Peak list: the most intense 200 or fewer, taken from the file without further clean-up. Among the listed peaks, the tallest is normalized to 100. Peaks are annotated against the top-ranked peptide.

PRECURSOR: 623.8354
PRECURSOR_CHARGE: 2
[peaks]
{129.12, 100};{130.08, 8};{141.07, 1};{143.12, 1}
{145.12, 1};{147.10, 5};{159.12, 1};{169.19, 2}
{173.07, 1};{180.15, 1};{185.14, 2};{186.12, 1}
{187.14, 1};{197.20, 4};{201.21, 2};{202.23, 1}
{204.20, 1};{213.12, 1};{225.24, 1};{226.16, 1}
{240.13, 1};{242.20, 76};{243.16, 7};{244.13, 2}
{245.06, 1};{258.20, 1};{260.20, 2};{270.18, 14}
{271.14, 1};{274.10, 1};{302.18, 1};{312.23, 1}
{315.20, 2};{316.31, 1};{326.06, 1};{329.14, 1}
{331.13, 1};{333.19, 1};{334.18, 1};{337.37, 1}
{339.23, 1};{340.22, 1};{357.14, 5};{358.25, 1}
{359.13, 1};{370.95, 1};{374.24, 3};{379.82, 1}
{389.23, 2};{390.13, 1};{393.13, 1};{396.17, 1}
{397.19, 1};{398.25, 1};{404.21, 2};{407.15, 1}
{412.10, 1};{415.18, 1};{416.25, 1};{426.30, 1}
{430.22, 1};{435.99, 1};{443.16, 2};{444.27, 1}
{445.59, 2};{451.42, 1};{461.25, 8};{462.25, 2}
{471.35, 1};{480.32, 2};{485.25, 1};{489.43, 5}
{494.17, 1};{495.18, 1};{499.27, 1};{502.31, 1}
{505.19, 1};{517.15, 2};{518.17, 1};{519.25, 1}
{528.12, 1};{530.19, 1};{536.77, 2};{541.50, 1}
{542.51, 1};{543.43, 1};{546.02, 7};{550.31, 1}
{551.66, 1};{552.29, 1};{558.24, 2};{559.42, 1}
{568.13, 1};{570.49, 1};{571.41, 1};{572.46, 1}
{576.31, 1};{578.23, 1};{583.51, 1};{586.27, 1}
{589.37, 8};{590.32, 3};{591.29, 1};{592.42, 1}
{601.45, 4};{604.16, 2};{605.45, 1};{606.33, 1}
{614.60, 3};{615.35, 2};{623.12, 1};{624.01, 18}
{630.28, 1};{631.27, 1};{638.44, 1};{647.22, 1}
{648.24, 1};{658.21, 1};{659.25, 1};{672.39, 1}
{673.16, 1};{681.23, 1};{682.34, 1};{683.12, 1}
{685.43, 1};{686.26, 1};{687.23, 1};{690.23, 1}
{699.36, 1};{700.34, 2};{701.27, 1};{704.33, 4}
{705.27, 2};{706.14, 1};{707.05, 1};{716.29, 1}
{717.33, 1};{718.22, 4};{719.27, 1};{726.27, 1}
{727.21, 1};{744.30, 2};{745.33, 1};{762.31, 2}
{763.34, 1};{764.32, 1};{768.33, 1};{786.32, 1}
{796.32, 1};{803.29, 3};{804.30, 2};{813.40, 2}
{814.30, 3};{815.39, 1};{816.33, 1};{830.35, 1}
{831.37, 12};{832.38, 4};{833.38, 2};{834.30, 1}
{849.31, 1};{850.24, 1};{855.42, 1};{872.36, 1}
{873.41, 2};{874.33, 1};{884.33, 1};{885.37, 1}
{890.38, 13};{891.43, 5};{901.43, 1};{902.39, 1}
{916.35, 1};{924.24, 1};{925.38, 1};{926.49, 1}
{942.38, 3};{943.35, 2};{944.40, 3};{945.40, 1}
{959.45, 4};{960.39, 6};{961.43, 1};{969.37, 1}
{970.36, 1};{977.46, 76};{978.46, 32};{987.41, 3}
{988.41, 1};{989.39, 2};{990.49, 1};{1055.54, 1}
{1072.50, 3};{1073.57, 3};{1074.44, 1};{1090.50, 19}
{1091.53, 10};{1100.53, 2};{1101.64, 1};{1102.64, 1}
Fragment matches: -
Candidate peptides: unidentified

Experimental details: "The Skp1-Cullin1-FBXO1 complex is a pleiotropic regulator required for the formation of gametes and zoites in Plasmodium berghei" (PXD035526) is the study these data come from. The specimen is from Plasmodium berghei anka. Formaldehyde-fixed parasites lysed in RIPA, anti-HA magnetic bead immunoprecipitation, on-bead urea reduction/alkylation and trypsin digestion, C18 desalting; nanoLC-ESI-MS/MS DDA on Q Exactive Plus or Orbitrap Fusion Lumos, 90 min C18 gradient. Sample conditions: strain: ANKA; extract: anti-HA co-immunoprecipitation. MS2 resolution: low (0.5 m/z tolerance).